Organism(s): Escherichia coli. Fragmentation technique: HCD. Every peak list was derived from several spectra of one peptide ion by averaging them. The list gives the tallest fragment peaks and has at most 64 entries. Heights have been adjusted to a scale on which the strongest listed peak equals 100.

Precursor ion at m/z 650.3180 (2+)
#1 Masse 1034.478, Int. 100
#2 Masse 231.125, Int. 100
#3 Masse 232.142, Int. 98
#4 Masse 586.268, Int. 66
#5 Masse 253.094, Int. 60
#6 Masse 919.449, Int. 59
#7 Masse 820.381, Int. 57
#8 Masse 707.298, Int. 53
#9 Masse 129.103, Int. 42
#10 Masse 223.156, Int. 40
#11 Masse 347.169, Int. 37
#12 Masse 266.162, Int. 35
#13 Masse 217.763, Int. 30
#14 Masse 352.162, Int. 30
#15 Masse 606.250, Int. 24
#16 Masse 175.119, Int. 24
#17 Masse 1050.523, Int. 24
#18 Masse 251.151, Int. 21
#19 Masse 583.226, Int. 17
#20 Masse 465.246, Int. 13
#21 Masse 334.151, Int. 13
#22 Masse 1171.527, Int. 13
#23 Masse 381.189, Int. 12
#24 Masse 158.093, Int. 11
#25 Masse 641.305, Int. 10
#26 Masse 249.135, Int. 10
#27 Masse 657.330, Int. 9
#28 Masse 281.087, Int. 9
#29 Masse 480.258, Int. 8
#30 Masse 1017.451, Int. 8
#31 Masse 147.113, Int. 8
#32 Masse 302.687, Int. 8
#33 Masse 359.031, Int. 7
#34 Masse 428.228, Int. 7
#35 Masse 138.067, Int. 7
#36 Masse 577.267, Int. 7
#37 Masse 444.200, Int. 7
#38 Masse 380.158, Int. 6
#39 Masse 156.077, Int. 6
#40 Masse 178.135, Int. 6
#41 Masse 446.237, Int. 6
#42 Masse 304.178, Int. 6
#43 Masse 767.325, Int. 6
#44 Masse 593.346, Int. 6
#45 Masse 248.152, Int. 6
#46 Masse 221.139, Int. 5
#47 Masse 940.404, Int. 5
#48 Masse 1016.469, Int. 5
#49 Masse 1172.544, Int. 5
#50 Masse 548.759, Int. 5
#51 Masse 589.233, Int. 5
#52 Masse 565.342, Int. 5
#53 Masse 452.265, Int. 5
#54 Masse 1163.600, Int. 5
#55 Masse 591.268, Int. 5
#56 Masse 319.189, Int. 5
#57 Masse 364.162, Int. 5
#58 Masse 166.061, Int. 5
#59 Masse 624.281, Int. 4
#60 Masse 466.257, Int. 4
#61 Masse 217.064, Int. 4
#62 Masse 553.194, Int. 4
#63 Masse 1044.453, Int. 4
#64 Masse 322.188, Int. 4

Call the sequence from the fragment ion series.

The 2+ precursor ion, m/z 650.3180, has neutral mass 1298.621 Da.

y ions in order from the C-terminus, measured from water plus a proton (19.018):
y1 175.119: +156.101 = R
y2 232.142: +57.023 = G
y3 347.169: +115.027 = D
y(n) 606.250: +259.081 = possibly M + Q (order not shown)
y(n) 707.298: +101.048 = T
y(n) 820.381: +113.083 = L/I
y(n) 919.449: +99.068 = V
y(n) 1034.478: +115.029 = D
y(n) 1171.527: +137.049 = H
Delta mass, final y ion to intact peptide (MH+): 128.10 = K

We read the b series from the N-terminus, starting from a proton (1.007):
b2 266.162: +265.155 = possibly H + K (order not shown)
b3 381.189: +115.027 = D
b4 480.258: +99.069 = V
b5 593.346: +113.088 = L/I

Sequence with mass gaps: KHDVLT<gap 259.081>DGR. Read L as L or I.

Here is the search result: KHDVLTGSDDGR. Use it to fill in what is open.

GSD accounts for the 259.081 gap (calc. 259.080).
The peptide's calculated mass is 1298.621 Da.

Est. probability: 0.99
Fragment annotation:
1034.48	y10
232.14	y2
586.27	y11^2+
253.09	int HD
919.45	y9
820.38	y8
707.30	y7
347.17	y3
266.16	b2
352.16	int HDV
606.25	y6
175.12	y1
465.25	int HDVL
1171.53	y11
381.19	b3
158.09	y1-NH3
249.14	b2-NH3
480.26	b4
1017.45	y10-NH3
577.27	y11-H2O^2+
593.35	b5
248.15	b2-H2O
1016.47	y10-H2O
1172.54	y11 13C
565.34	a5
452.27	a4
364.16	b3-NH3
466.26	int HDVL 13C